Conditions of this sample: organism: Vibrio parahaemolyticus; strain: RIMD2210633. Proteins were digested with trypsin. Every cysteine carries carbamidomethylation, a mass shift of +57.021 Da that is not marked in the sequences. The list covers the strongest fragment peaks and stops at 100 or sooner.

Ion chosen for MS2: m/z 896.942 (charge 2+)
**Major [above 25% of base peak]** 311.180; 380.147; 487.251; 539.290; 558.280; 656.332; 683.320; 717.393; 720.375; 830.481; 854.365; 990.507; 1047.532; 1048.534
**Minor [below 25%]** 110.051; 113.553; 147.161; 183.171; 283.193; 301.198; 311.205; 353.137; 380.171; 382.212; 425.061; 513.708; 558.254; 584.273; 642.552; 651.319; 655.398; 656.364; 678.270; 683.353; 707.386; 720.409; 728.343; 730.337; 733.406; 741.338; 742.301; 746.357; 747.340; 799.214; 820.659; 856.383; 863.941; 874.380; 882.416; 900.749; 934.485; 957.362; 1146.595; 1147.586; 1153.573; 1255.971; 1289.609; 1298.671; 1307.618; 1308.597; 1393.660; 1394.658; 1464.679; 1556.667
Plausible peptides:
1. AGSIASCVGCISDLNLR [confident]
Modified residues: only the fixed ones
Intensity explained: 34%
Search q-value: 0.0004
Order not fixed by the main ion series: A1-I4, S12-R17
Peak assignments:
b5-H2O: 382.212
b6: 487.251
y6: 717.393
b8-H2O: 728.343
b8: 746.357
y7: 830.481
y8: 990.507
y9: 1047.532
y10: 1146.595
y11-NH3: 1289.609
y12: 1393.660
y12 isotope: 1394.658
y13: 1464.679